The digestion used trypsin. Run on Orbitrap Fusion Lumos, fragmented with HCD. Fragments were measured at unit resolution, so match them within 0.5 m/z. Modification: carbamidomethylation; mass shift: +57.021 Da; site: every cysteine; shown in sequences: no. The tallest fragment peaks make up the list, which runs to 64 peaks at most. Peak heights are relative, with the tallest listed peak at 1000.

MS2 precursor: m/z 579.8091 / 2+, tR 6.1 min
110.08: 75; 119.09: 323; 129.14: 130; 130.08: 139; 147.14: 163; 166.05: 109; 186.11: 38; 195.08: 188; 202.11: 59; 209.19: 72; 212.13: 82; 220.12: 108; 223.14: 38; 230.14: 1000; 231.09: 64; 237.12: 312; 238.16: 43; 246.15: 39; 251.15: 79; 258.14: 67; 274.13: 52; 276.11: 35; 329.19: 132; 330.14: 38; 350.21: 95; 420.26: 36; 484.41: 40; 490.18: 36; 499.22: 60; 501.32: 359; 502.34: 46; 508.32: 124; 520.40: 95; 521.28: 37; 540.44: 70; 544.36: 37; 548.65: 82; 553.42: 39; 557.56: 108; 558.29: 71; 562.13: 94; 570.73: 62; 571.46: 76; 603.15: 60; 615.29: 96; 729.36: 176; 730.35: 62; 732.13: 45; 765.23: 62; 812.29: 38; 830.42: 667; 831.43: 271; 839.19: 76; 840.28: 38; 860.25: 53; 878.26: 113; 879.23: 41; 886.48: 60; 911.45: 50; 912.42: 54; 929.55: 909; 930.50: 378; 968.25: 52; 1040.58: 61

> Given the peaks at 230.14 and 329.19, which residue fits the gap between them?
A residue mass of 99.07, that of valine (V), matches the observed gap of 99.05.

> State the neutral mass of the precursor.
A neutral mass of 1157.604 Da follows from (m/z − 1.00728) × 2.

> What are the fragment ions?
129.14 -> y1-H2O | 130.08 -> y1-NH3 | 147.14 -> y1 | 202.11 -> a2 | 212.13 -> b2-H2O | 230.14 -> b2 | 246.15 -> y2 | 251.15 -> y5++ | 329.19 -> b3 | 501.32 -> y5 | 502.34 -> y5 isotope | 520.40 -> y10-H2O++ | 544.36 -> b5 | 615.29 -> y6 | 729.36 -> y7 | 730.35 -> y7 isotope | 830.42 -> y8 | 831.43 -> y8 isotope | 911.45 -> y9-H2O | 912.42 -> y9-NH3 | 929.55 -> y9 | 930.50 -> y9 isotope | 1040.58 -> y10-NH3

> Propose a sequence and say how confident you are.
TQVTNNPGTVK (0.99)

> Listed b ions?
b2, b3 and b5.

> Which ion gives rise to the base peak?
The signal at m/z 230.14 is annotated b2: the first 2 residues (TQ), charge 1+.